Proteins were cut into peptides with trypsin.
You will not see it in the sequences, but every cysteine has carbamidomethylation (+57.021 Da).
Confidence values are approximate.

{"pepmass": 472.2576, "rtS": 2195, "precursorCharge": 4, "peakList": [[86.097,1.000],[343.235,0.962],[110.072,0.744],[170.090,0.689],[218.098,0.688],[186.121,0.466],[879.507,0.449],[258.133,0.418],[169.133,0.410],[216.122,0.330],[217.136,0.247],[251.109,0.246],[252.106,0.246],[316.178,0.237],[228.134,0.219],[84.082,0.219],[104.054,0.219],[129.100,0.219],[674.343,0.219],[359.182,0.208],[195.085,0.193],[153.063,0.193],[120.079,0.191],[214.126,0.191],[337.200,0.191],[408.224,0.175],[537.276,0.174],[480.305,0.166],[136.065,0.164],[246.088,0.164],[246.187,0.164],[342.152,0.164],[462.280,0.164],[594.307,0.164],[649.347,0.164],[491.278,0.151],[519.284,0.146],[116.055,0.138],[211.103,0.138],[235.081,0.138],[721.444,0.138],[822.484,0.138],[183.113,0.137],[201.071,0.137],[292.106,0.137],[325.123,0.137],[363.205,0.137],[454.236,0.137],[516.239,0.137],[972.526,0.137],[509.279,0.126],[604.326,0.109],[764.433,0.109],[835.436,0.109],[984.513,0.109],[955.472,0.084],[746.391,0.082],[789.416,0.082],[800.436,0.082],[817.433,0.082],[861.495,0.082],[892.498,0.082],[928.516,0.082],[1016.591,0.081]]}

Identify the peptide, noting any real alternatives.
NMINVALNHGTLQHPVK (0.99)

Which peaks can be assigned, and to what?
Imm-K-NH3 at 84.082; Imm-L/I at 86.097; Imm-M at 104.054; Imm-H at 110.072; a2 at 218.098; b2 at 246.088; y2 at 246.187; b3-NH3 at 342.152; y3 at 343.235; b3 at 359.182; y4 at 480.305; y12-NH3²⁺ at 649.347; y6 at 721.444; y14²⁺ at 764.433; y7 at 822.484; y8-H2O at 861.495; y8 at 879.507; y9 at 1016.591

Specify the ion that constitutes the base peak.
For m/z 86.097, the assignment is Imm-L/I: the immonium ion of leucine or isoleucine.

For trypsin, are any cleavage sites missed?
Zero missed sites.

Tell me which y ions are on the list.
y2, y3, y4, y6, y7, y8, y9 and y14.

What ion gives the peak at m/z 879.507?
You are looking at y8 at m/z 879.507, which corresponds to the last 8 residues (GTLQHPVK), charge 1+.